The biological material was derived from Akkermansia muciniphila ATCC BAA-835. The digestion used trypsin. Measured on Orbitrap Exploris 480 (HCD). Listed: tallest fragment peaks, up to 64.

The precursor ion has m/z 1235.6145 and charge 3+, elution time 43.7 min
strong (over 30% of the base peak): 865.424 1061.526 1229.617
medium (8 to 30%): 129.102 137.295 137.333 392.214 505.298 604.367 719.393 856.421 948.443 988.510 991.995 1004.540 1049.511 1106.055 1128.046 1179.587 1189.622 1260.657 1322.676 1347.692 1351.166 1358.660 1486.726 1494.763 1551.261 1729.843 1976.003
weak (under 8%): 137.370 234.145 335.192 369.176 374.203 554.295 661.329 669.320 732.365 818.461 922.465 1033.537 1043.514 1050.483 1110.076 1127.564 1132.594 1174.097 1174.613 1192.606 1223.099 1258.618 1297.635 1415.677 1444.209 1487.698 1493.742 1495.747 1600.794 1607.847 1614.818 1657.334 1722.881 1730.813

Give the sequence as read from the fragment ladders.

Precursor m/z 1235.6145, charge 3+, neutral mass 3703.822 Da.

Beginning at water plus a proton (19.018), read the y ions from the C-terminus:
y2 234.145: +215.127 = a gap that may be K + S (this step gives no order)
y3 335.192: +101.047 = T
y4 392.214: +57.022 = G
y5 505.298: +113.084 = L/I
y6 604.367: +99.069 = V
y7 719.393: +115.026 = D
y8 818.461: +99.068 = V
y9 1004.540: +186.079 = W
y10 1132.594: +128.054 = Q
y11 1189.622: +57.028 = G
y12 1260.657: +71.035 = A
y13 1347.692: +87.035 = S
y14 1494.763: +147.071 = F
y15 1607.847: +113.084 = L/I
y16 1722.881: +115.034 = D
Last y ion to MH+: 1981.95 = a gap, not read here

b ions in order from the N-terminus, measured from a proton (1.007):
b(n) 661.329: +660.322 = a gap, not read here
b(n) 732.365: +71.036 = A
b(n) 948.443: +216.078 = a gap that may be C + L/I, or D + T, or E + S (this step gives no order)
b(n) 1061.526: +113.083 = L/I
b(n) 1229.617: +168.091 = a gap that may be A + P (this step gives no order)
b(n) 1358.660: +129.043 = E
b(n) 1415.677: +57.017 = G
b(n) 1486.726: +71.049 = A
b(n) 1614.818: +128.092 = K
b(n) 1729.843: +115.025 = D

The complement of y 1722.881 lies 253.11 from b 1729.843: a gap, not read here

From these steps alone: {660.322}A{216.078}L{168.091}EGAKD{253.11}DLFSAGQWVDVLGT{215.127}. Leu and Ile weigh the same, so both are written L.

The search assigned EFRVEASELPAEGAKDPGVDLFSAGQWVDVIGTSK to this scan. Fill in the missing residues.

Gap 660.322 -> EFRVE (660.323)
Gap 216.078 -> SE (216.075)
Gap 168.091 -> PA (168.090)
Gap 253.11 -> PGV (253.143)
Gap 215.127 -> SK (215.127)
Total: 3703.837 Da calculated, 3703.822 Da from the precursor.

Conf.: 0.90
Fragment ions: 234.145 y2; 335.192 y3; 392.214 y4; 505.298 y5; 604.367 y6; 719.393 y7; 818.461 y8; 1004.540 y9; 1132.594 y10; 1189.622 y11; 1260.657 y12; 1347.692 y13; 1494.763 y14; 1607.847 y15; 1722.881 y16; 1976.003 y19; 988.510 y19^2+; 1110.076 y21^2+; 1174.097 y23^2+; 1322.676 y26^2+; 1192.606 y34^3+; 661.329 b5; 732.365 b6; 948.443 b8; 1061.526 b9; 1229.617 b11; 1358.660 b12; 1415.677 b13; 1486.726 b14; 1614.818 b15; 1729.843 b16; 865.424 b16^2+; 991.995 b19^2+; 1049.511 b20^2+; 1106.055 b21^2+; 1179.587 b22^2+; 1223.099 b23^2+; 1258.618 b24^2+; 1351.166 b26^2+; 1444.209 b27^2+; 1493.742 b28^2+; 1551.261 b29^2+; 1600.794 b30^2+; 1657.334 b31^2+; 129.102 y1-H2O; 374.203 y4-H2O; 1043.514 b9-H2O; 856.421 b16-H2O^2+; 1033.537 a9; 369.176 internal-DPGV; 554.295 internal-PAEGAK